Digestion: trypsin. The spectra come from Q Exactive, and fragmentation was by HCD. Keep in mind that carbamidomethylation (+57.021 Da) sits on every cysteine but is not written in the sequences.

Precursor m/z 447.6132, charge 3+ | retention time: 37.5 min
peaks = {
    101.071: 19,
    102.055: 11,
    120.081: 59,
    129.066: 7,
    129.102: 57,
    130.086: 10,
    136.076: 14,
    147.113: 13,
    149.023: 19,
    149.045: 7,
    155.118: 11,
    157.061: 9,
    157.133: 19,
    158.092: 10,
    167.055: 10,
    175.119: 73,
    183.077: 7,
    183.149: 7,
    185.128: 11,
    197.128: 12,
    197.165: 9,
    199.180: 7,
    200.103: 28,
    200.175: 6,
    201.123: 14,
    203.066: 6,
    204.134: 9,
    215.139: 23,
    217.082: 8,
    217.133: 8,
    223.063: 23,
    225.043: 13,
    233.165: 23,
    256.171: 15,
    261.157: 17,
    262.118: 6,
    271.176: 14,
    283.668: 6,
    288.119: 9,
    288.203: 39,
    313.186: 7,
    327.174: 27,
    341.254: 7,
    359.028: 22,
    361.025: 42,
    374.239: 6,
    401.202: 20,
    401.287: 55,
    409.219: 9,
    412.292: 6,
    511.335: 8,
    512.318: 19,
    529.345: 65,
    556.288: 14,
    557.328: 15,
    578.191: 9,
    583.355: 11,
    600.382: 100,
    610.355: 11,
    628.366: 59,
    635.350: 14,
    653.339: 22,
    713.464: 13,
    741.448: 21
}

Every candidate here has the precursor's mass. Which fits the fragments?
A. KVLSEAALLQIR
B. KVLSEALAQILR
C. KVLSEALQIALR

Answer: B, KVLSEALAQILR.

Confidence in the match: 99%
Peaks accounted for: 101.071 is immonium Q; 102.055 is immonium E; 157.133 is AL-28 internal; 158.092 is y1-17; 175.119 is y1; 185.128 is AL internal; 200.103 is AQ internal; 200.175 is a2; 201.123 is LS internal; 217.082 is SE internal; 271.176 is y2-17; 288.119 is SEA internal; 288.203 is y2; 313.186 is LAQ internal; 341.254 is b3; 401.202 is LSEA internal; 401.287 is y3; 511.335 is y4-18; 512.318 is y4-17; 529.345 is y4; 557.328 is b5; 583.355 is y5-17; 600.382 is y5; 610.355 is b6-18; 628.366 is b6; 713.464 is y6; 741.448 is b7